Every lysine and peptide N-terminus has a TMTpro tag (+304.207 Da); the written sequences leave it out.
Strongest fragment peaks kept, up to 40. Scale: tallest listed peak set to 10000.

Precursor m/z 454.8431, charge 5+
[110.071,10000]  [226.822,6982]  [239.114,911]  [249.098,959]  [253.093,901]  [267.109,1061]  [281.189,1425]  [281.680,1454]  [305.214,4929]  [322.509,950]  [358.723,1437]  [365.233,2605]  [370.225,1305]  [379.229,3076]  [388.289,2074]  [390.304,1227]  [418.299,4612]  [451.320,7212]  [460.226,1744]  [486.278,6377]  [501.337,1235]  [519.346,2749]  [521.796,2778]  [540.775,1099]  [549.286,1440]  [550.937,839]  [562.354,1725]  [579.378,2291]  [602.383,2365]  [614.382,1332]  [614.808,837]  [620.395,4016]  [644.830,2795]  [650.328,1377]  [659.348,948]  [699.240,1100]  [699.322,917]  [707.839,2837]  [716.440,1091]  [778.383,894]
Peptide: LTTHVDAMDHEHQK (0.99)
PTMs: only the fixed ones; Elemental formula: C85[13C]14H158N24[15N]4O30S; Error: +0.9 ppm; Share of listed intensity explained: 79%; Bond coverage: 12 of 13; Species: Bdellovibrio bacteriovorus; Stretches of unproven order: H10-E11
Interpreted peaks: 110.07: immonium H; 239.11: int(TH); 249.10: int(HE-H2O); 253.09: int(DH); 267.11: int(HE); 281.68: y2-NH3++; 305.21: cleaved tag; 358.72: y3++; 370.23: b4-H2O++; 379.23: b4++; 390.30: a1; 418.30: b1; 451.32: y1; 486.28: b6++; 501.34: b2-H2O; 519.35: b2; 521.80: b7++; 540.78: y6-NH3++; 549.29: y6++; 550.94: y11+++; 562.35: y2-NH3; 579.38: y2; 602.38: b3-H2O; 614.81: y7++; 620.40: b3; 644.83: b9++; 650.33: y8++; 699.32: y9-NH3++; 707.84: y9++; 716.44: y3

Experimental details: Material from Bdellovibrio bacteriovorus HD100 was analysed. Experimental condition: strain: HD100 and K-12 MG1655; material: cell pellet; genotype: wild type; medium: Ca/HEPES buffer. Protein cleavage by trypsin. Spectra were acquired on Orbitrap Fusion Lumos.